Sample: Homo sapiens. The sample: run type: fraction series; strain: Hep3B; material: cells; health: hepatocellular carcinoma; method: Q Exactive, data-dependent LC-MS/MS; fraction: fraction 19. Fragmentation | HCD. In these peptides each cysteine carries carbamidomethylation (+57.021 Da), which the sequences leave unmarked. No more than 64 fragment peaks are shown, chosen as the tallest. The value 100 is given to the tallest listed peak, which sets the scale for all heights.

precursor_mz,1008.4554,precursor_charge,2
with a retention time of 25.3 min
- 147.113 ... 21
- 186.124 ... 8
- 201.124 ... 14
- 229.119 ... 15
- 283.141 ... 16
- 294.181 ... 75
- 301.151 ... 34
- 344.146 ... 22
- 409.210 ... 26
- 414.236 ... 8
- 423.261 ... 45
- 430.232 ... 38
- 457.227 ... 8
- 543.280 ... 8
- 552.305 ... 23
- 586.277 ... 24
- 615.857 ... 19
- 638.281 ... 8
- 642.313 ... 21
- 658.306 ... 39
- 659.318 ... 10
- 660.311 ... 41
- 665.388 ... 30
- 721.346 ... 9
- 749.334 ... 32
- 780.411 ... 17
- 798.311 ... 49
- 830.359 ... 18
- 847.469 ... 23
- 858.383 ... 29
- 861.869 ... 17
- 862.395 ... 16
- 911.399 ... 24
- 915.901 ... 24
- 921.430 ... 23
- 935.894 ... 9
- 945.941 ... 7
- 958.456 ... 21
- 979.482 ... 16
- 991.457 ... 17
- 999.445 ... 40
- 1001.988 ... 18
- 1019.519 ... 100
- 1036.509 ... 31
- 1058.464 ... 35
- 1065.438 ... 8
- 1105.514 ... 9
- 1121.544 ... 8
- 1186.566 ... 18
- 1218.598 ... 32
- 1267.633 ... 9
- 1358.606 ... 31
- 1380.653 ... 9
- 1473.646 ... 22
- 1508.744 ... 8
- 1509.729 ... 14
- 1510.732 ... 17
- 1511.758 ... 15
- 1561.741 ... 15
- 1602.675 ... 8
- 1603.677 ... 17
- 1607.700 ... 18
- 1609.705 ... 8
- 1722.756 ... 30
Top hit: GKDIEDGDKFICNDDFK (99%)
Mods: only the fixed ones
Mass error: +1.0 ppm
Share of listed intensity explained: 49%
Bonds covered: 13 of 16
Protein: Cullin-4B (CUL4B, Q13620)
Protein positions: 799-815
Organism: Homo sapiens
Observed mass: 2014.896 Da
Residues whose order the peaks leave open: G1-K2, G7-D8, N13-D14
Fragment matches:
- 147.113: y1 +K
- 294.181: y2 +F
- 409.210: y3 +D
- 638.281: y5 +ND
- 798.311: y6 +C
- 911.399: y7 +I
- 1058.464: y8 +F
- 1186.566: y9 +K
- 1358.606: y11 +GD
- 1473.646: y12 +D
- 1602.675: y13 +E
- 858.383: y14^2 +I
- 915.901: y15^2 +D
- 186.124: b2 +GK
- 301.151: b3 +D
- 414.236: b4 +I
- 543.280: b5 +E
- 658.306: b6 +D
- 830.359: b8 +GD
- 958.456: b9 +K
- 1105.514: b10 +F
- 1218.598: b11 +I
- 1607.700: b14 +CND
- 1722.756: b15 +D
- 861.869: b15^2
- 283.141: b3-H2O
- 999.445: parent-H2O^2
- 201.124: int(DI-CO)
- 229.119: int(DI)